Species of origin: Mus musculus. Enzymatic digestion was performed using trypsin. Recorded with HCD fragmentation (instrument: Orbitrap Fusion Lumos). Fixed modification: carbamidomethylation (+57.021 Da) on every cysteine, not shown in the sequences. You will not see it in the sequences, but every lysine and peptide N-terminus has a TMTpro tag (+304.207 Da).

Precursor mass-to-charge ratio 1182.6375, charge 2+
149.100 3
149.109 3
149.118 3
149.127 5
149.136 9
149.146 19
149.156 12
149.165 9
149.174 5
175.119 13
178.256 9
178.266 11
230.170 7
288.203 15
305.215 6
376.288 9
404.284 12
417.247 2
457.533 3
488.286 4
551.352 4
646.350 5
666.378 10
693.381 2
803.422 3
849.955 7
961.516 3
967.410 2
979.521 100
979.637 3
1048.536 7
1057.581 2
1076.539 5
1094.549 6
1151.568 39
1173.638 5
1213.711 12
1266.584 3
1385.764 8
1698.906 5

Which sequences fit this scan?
1) VFDKDGN[Deamidated]GYISAAELR [99%]

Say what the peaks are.
175.119: y1 | 288.203: y2 | 417.247: y3 | 488.286: y4 | 646.350: y6 | 979.521: y9 | 1094.549: y10 | 1151.568: y11 | 1266.584: y12 | 1698.906: y13 | 849.955: y13²⁺ | 404.284: b1 | 551.352: b2 | 666.378: b3 | 1213.711: b5 | 1385.764: b7 | 803.422: b9²⁺ | 961.516: y9-H2O | 1076.539: y10-H2O | 376.288: a1 | 1173.638: precursor-H2O²⁺ | 305.215: tag ion

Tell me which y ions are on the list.
y1, y2, y3, y4, y6, y9, y10, y11, y12 and y13.

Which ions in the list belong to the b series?
b1, b2, b3, b5, b7 and b9.

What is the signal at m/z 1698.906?
For m/z 1698.906, the assignment is y13: the last 13 residues (KDGNGYISAAELR), charge 1+.

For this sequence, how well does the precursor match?
The expected m/z is 1182.6382, making the error -0.6 ppm.